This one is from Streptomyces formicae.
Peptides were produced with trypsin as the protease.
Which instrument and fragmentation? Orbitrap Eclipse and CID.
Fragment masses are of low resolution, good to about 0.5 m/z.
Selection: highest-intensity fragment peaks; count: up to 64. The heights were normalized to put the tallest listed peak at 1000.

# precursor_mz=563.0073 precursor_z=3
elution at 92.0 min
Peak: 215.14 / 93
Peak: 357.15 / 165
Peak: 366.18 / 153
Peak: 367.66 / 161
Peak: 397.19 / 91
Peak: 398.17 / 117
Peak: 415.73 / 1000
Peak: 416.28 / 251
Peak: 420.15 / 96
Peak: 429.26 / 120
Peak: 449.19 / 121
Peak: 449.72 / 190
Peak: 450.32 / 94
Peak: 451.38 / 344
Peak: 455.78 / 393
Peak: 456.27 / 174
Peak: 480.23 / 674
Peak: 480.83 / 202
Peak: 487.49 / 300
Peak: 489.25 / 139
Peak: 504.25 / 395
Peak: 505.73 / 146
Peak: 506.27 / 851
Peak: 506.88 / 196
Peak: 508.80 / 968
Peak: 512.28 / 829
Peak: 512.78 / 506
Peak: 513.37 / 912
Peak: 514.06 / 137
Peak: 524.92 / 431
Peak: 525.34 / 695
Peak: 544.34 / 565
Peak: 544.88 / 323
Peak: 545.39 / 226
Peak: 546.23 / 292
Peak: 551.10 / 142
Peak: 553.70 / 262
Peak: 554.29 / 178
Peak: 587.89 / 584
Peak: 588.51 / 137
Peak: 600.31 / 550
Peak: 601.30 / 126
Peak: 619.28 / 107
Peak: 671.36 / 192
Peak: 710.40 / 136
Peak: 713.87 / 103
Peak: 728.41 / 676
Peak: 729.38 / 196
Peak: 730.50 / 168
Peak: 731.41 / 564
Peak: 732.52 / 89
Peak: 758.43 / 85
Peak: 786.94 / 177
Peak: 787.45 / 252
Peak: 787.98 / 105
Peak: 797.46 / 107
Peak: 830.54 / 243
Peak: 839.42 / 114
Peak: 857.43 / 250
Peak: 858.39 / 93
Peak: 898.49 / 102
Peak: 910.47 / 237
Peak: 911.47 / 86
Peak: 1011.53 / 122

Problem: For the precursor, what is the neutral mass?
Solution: A neutral mass of 1686.000 Da follows from (m/z − 1.00728) × 3.

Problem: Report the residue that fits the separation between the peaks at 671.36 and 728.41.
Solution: Taking the difference yields 57.05, in agreement with glycine (G), residue mass 57.02.

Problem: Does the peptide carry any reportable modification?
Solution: Reportable modification: yes; a TMTpro tag on the N-terminus.

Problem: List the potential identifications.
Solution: {"(tmtpro)-LISLVEGASPQLR": "99%"}

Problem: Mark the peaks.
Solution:
* 416.28 = y3
* 429.26 = y8(2+)
* 480.23 = b6(2+)
* 508.80 = b7(2+)
* 513.37 = y4
* 544.34 = b8(2+)
* 587.89 = b9(2+)
* 600.31 = y5
* 601.30 = y5+i
* 671.36 = y6
* 710.40 = y7-18
* 728.41 = y7
* 729.38 = y7+i
* 731.41 = b4
* 732.52 = b4+i
* 830.54 = b5
* 857.43 = y8
* 858.39 = y8+i

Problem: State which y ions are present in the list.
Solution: y3, y4, y5, y6, y7 and y8.

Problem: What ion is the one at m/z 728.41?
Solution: m/z 728.41 is labelled y7, which refers to the last 7 residues (GASPQLR), charge 1+.

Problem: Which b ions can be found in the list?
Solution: b4, b5, b6, b7, b8 and b9.

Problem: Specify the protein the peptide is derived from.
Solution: Putative periplasmic protein kinase ArgK and related GTPases of G3E family (KY5_5518, A0A291QG88), residues 22 to 34 (other genes whose proteins hold it: 1).